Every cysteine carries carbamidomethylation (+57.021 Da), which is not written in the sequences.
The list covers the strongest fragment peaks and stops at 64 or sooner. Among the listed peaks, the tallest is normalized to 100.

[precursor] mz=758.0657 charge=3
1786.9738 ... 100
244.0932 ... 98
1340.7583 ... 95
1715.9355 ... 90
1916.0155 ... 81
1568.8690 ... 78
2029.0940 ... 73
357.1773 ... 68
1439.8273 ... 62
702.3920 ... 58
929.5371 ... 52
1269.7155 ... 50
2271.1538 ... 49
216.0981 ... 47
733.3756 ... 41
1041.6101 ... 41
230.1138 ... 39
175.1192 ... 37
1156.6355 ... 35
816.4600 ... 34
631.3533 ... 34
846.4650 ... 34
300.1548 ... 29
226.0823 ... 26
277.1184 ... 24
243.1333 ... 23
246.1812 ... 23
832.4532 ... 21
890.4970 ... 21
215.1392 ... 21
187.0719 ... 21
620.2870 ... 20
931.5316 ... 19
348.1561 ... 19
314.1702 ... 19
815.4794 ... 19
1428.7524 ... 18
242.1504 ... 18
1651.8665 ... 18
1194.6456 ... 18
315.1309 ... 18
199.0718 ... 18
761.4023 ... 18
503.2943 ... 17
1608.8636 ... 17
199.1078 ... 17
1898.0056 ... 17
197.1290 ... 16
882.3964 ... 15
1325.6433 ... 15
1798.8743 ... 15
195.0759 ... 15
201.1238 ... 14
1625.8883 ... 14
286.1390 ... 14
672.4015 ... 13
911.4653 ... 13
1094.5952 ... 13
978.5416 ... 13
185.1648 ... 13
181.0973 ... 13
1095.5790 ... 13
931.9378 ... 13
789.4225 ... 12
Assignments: 246.1812 y2, 672.4015 y6, 1041.6101 y9, 1156.6355 y10, 1269.7155 y11, 1340.7583 y12, 1439.8273 y13, 1568.8690 y14, 1715.9355 y15, 1786.9738 y16, 1916.0155 y17, 2029.0940 y18, 244.0932 b2, 357.1773 b3, 1898.0056 y17-H2O, 226.0823 b2-H2O, 216.0981 a2, 181.0973 internal PT-H2O, 199.1078 internal PT, 201.1238 internal TV, 215.1392 internal EL-CO, 243.1333 internal EL, 277.1184 internal FE, 300.1548 internal EVA, 314.1702 internal LEA, 348.1561 internal EAF
Possible sequences:
* NELEAFEVALDNVRPTVEVK: firm
Monoisotopic mass: 2271.1747 Da | Precursor error: +0.3 ppm | Intensity explained: 58% | Cleavages seen: 12 of 19 | Source protein: Small ribosomal subunit protein uS7 (rpsG, A0A0M3EY70) | Protein positions: 57-76 | Protein's organism: Enterobacter cloacae | Precursor neutral mass: 2271.175 Da | Order not shown by the fragments: N1-E2, N12-R14, P15-E18, V19-K20

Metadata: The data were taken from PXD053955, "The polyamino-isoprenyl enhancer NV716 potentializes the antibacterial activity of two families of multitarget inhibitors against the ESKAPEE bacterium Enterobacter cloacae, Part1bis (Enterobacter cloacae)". The sample material stems from Enterobacter cloacae. Sample details: strain: ATCC 23355; material: cell lysate; extract: streptavidin enrichment of click-labelled proteins. The proteins had been digested by trypsin. Spectra were acquired on Q Exactive Plus. These are deconvoluted peaks, so an ion of higher charge, the precursor included, can appear at its 1+ m/z.